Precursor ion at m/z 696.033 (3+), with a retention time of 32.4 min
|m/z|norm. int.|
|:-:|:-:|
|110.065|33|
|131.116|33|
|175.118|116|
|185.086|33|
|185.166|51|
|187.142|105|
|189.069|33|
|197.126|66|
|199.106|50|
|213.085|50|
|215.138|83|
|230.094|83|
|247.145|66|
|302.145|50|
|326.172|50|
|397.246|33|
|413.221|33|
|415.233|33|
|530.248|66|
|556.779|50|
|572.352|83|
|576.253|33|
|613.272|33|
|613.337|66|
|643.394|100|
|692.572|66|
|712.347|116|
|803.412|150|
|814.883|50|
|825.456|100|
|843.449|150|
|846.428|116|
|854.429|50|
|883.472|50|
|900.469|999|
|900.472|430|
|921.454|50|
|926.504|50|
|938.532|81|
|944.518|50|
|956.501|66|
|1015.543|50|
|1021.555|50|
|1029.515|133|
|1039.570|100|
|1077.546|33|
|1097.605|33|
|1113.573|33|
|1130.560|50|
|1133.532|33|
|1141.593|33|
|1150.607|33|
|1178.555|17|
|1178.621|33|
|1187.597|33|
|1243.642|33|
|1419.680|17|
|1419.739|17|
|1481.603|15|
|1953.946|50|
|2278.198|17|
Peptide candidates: {"LTEADLSLLTEPC[Carbamidomethyl]AGNLIR": "99%"}
PTMs: carbamidomethylation on C13; Intensity explained: 41%; Cleavages seen: 10 of 18; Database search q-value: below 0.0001; Measured neutral mass: 2085.077 Da; Order taken from the database: L1-T2, E3-D5, L6-L8, G15-I18
Fragment annotation:
175.118 → y1
187.142 → a2
197.126 → b2-H2O
215.138 → b2
326.172 → b3-H2O
530.248 → b5
556.779 → y10-H2O 2+
572.352 → y5
613.272 → int. PC[Carbamidomethyl]AGNL
643.394 → y6
712.347 → b7-H2O
803.412 → y7
843.449 → b8
900.472 → y8
938.532 → b9-H2O
1029.515 → y9
1039.570 → b10-H2O
1130.560 → y10
1243.642 → y11

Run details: Schwanniomyces etchellsii was grown in freshwater-based (YPD) or seawater-based (SW-YPD) medium and sampled at different growth stages. Proteomes were compared to find molecular features behind its halotolerance. The sample: organism: Schwanniomyces etchellsii; strain: CECT 11406; material: yeast cells. The enzyme used for digestion was trypsin. MS/MS acquired on TripleTOF 6600+.